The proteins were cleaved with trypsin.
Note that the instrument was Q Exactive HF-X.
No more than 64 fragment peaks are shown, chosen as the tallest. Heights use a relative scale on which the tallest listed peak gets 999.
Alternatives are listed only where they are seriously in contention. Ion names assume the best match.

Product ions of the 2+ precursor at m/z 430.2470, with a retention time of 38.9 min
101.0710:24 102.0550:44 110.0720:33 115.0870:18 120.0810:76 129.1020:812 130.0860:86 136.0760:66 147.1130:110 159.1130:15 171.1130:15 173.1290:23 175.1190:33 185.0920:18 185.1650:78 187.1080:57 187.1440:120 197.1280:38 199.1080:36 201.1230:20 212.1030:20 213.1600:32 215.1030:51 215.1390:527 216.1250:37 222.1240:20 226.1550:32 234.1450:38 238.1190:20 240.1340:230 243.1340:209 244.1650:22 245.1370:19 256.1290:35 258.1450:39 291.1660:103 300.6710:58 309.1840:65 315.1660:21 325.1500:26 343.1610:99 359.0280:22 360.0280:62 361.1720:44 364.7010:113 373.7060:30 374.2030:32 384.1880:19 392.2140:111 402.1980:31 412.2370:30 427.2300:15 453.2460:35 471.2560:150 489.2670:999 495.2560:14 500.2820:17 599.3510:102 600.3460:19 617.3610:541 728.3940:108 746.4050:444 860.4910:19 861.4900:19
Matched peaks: {"y1": 147.1130, "y2": 234.1450, "y3": 291.1660, "y4": 392.2140, "y5": 489.2670, "y5++": 245.1370, "y6": 617.3610, "y6++": 309.1840, "y7": 746.4050, "y7++": 373.7060, "b2": 243.1340, "y1-H2O": 129.1020, "y1-NH3": 130.0860, "y4-H2O": 374.2030, "y5-H2O": 471.2560, "y6-H2O": 599.3510, "y6-NH3++": 300.6710, "y7-H2O": 728.3940, "y7-H2O++": 364.7010, "a2": 215.1390, "int. PT-CO": 171.1130, "int. PT": 199.1080, "int. KP": 226.1550, "int. PTG-H2O": 238.1190, "int. EK-H2O": 240.1340, "int. PTG": 256.1290, "int. EK": 258.1450, "int. PTGS": 343.1610, "imm. E": 102.0550}
Assignment: IEKPTGSK (prob. 0.99)
Elemental formula: C37H66N10O13 | Calculated mass: 858.4811 Da | Precursor mass error: -1.9 ppm | Share of listed intensity explained: 81% | Cleavages seen: 7 of 7 | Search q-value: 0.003 | Precursor neutral mass: 858.479 Da